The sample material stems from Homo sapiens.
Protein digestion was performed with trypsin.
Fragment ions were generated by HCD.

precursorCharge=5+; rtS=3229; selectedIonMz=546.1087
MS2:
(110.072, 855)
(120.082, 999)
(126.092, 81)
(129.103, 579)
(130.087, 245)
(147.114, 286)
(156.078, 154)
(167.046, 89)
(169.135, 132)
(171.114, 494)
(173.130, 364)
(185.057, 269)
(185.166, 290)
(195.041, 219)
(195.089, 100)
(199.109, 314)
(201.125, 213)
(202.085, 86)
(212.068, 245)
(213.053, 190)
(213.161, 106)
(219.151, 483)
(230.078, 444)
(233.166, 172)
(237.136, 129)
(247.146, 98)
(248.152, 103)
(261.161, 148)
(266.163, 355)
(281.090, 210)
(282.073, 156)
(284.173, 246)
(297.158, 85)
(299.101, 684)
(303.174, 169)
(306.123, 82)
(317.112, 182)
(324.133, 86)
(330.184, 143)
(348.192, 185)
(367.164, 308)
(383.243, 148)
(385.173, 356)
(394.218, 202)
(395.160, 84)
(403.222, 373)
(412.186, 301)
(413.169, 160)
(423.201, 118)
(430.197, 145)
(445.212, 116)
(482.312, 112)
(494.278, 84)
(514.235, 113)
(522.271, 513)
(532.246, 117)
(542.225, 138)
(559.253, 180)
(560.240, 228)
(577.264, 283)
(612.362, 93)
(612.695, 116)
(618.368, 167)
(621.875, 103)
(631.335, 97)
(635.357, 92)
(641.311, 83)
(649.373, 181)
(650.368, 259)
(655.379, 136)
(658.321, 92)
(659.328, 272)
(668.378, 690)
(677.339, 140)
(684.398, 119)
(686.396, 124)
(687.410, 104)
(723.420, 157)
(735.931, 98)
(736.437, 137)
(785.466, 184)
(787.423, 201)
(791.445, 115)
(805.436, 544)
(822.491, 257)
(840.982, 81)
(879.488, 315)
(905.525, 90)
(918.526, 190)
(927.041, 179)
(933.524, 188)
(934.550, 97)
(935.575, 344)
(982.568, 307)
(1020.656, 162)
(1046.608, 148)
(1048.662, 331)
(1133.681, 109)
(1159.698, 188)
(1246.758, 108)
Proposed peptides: {"DNSLFVPTPVQ(+0.98)RGALVLIHGEVVHK": 0.98}
PTMs: deamidation on Q11
Formula: C124H200N34O35
Calculated monoisotopic mass: 2725.4915 Da
Mass error: +5.7 ppm
Protein: Phytanoyl-CoA dioxygenase domain-containing protein 1 (PHYHD1, Q5SRE7)
Measured neutral mass: 2725.507 Da
Order not shown by the fragments: D1-N2, P7-T8, P9-L17, G20-E21
Explained peaks:
110.072 → imm H
120.082 → imm F
129.103 → y1-H2O
130.087 → y1-NH3
147.114 → y1
171.114 → int(PT-CO)
173.130 → int(SL-CO)
185.166 → int(LV-CO)
195.089 → int(HG)
199.109 → int(PT)
201.125 → int(SL)
202.085 → a2
212.068 → b2-H2O
213.053 → b2-NH3
213.161 → int(LV)
219.151 → int(FV-CO)
230.078 → b2
233.166 → int(LF-CO)
237.136 → int(VH)
247.146 → int(FV)
261.161 → int(LF)
266.163 → y2-H2O
284.173 → y2
299.101 → b3-H2O
306.123 → int(HGE-H2O)
317.112 → b3
324.133 → int(HGE)
330.184 → int(SLF-H2O)
348.192 → int(SLF)
383.243 → y3
394.218 → y7-H2O++
403.222 → y7++
412.186 → b4-H2O
413.169 → b4-NH3
423.201 → int(HGEV)
430.197 → b4
482.312 → y4
559.253 → b5-H2O
560.240 → b5-NH3
577.264 → b5
618.368 → y17+++
650.368 → y6-H2O
658.321 → b6-H2O
668.378 → y6
684.398 → y19+++
787.423 → y7-H2O
805.436 → y7
918.526 → y8
927.041 → y17++